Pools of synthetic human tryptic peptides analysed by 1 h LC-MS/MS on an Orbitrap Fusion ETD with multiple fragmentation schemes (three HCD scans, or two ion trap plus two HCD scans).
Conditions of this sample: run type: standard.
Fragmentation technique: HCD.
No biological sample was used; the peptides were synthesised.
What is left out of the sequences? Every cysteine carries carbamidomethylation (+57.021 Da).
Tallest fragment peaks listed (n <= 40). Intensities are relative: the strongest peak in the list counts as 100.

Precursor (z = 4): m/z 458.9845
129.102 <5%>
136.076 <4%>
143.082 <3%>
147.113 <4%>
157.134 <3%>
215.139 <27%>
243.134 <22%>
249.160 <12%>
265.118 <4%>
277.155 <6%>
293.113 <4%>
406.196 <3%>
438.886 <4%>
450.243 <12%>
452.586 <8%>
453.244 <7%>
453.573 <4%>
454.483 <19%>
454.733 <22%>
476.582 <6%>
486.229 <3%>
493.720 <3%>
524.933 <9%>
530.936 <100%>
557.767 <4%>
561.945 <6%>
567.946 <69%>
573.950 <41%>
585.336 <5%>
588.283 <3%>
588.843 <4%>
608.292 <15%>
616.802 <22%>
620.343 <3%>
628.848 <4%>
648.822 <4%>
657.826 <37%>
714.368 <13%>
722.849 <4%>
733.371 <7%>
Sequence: LEYIVTKYAEHSHDK [0.99]
Elemental formula: C83H125N21O26 | Precursor mass error: -0.9 ppm | Cleavages seen: 9 of 14 | Stretches of unproven order: Y8-H11, S12-D14
Marked peaks:
129.102 <5%> y1-18
136.076 <4%> immonium Y
143.082 <3%> ?
147.113 <4%> y1
157.134 <3%> ?
215.139 <27%> a2
243.134 <22%> b2
249.160 <12%> int YI-28
265.118 <4%> int EY-28
277.155 <6%> int YI
293.113 <4%> int EY
406.196 <3%> b3
438.886 <4%> y11^3
450.243 <12%> ?
452.586 <8%> ?
453.244 <7%> ?
453.573 <4%> ?
454.483 <19%> parent-18^4
454.733 <22%> parent-17^4
476.582 <6%> y12^3
486.229 <3%> y4
493.720 <3%> y8^2
524.933 <9%> ?
530.936 <100%> y13^3
557.767 <4%> y9^2
561.945 <6%> ?
567.946 <69%> ?
573.950 <41%> y14^3
585.336 <5%> ?
588.283 <3%> ?
588.843 <4%> ?
608.292 <15%> y10^2
616.802 <22%> ?
620.343 <3%> ?
628.848 <4%> ?
648.822 <4%> y11-18^2
657.826 <37%> y11^2
714.368 <13%> y12^2
722.849 <4%> ?
733.371 <7%> ?